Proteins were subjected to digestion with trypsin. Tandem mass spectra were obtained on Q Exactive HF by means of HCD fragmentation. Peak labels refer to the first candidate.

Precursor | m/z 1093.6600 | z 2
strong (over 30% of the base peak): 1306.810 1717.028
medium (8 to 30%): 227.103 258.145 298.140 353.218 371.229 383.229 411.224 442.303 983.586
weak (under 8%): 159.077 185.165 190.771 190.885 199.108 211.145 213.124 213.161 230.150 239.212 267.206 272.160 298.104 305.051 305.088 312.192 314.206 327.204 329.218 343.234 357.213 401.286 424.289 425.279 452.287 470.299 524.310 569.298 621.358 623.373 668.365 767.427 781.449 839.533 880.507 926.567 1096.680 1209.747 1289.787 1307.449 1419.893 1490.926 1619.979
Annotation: 159.077 is internal TG, 185.165 is a2, 199.108 is internal PE-CO, 211.145 is internal IP, 213.161 is b2, 227.103 is internal PE, 258.145 is internal VTG, 298.140 is internal PEA, 314.206 is b3, 343.234 is a4, 353.218 is b4-H2O, 357.213 is internal VTGV, 371.229 is b4, 401.286 is y3, 411.224 is internal PEAI, 442.303 is a5, 452.287 is b5-H2O, 470.299 is b5, 621.358 is internal PEAIPL, 767.427 is b8, 839.533 is y7, 880.507 is b9, 926.567 is y8, 983.586 is y9, 1096.680 is y10, 1209.747 is y11, 1289.787 is y12-NH3, 1306.810 is y12, 1419.893 is y13, 1490.926 is y14, 1619.979 is y15, 1717.028 is y16
Assignment: IVTGVPEAIPLIGSPLVELLR (firm)
Theoretical neutral mass: 2185.3086 Da; Matched intensity: 87%; Measured neutral mass: 2185.305 Da